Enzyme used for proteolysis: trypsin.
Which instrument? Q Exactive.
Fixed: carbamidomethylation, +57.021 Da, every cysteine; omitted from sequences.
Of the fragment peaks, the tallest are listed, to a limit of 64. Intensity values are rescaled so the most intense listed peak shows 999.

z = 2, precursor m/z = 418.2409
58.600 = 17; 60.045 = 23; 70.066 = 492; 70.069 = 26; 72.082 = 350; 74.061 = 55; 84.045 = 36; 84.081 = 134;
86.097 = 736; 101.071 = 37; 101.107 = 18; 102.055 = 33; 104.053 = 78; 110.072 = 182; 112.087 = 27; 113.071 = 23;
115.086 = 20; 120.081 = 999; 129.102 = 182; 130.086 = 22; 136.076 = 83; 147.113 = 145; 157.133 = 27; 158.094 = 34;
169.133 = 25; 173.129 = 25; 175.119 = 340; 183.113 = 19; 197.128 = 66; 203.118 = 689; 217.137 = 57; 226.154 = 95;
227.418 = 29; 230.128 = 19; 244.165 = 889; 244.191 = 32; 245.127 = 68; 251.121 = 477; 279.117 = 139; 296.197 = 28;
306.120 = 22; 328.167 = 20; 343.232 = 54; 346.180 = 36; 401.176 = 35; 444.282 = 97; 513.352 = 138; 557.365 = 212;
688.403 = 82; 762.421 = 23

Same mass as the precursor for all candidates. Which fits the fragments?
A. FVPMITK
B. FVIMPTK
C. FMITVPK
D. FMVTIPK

The peptide is FMITVPK (C). Matches (b and y ions) = 2 for A, 2 for B, 7 for C and 5 for D.

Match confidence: very strong
Peaks accounted for: {"147.113": "y1", "244.165": "y2", "343.232": "y3", "444.282": "y4", "557.365": "y5", "688.403": "y6", "279.117": "b2", "129.102": "y1-H2O", "130.086": "y1-NH3", "226.154": "y2-H2O", "251.121": "a2", "169.133": "int VP-CO", "197.128": "int VP", "328.167": "int MIT-H2O", "346.180": "int MIT", "70.066": "imm. P", "72.082": "imm. V", "74.061": "imm. T", "84.081": "imm. K-NH3", "86.097": "imm. L/I", "101.107": "imm. K", "104.053": "imm. M", "120.081": "imm. F"}